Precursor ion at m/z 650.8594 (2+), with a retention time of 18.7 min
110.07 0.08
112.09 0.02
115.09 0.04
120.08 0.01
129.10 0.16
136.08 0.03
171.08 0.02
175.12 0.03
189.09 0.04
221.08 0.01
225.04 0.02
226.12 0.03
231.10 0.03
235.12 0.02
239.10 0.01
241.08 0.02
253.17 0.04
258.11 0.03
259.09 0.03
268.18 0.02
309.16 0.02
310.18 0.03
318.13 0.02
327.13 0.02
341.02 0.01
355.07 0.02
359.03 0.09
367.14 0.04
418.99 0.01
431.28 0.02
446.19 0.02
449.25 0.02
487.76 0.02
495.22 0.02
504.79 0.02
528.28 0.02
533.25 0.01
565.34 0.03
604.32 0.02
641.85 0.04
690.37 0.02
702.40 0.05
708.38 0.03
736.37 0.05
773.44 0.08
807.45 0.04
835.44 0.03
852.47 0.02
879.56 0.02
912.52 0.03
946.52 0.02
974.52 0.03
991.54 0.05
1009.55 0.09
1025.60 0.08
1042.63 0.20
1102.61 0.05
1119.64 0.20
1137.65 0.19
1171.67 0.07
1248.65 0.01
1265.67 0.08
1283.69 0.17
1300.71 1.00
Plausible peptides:
- EELRAHVRKY 99%
Mods: none
Elemental formula: C57H93N19O16
Calculated monoisotopic mass: 1299.7048 Da
Share of listed intensity explained: 61%
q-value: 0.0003
Taxon: Homo sapiens
Precursor neutral mass: 1299.704 Da
Stretches of unproven order: L3-R4
Identified fragments:
  110.07 imm(H)
  112.09 imm(R-NH3)
  136.08 imm(Y)
  231.10 a2
  241.08 b2-H2O
  259.09 b2
  310.18 y2
  449.25 y3-NH3
  487.76 b8-NH3++
  528.28 b4
  565.34 y4
  641.85 p-H2O++
  702.40 y5
  708.38 a6
  736.37 b6
  773.44 y6
  807.45 a7
  835.44 b7
  912.52 y7-NH3
  974.52 b8-NH3
  991.54 b8
  1025.60 y8-NH3
  1042.63 y8
  1102.61 b9-NH3
  1119.64 b9
  1171.67 y9
  1300.71 p

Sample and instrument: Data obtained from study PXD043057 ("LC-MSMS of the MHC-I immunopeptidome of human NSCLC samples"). The sample was prepared from Homo sapiens. Sample conditions: material: lung tumor tissue; clinical group: non-small cell lung carcinoma; extract: MHC class I immunoprecipitation (W6/32), eluted peptides. Keep in mind that nobody digested this sample with a protease before measuring it. Which instrument? orbitrap.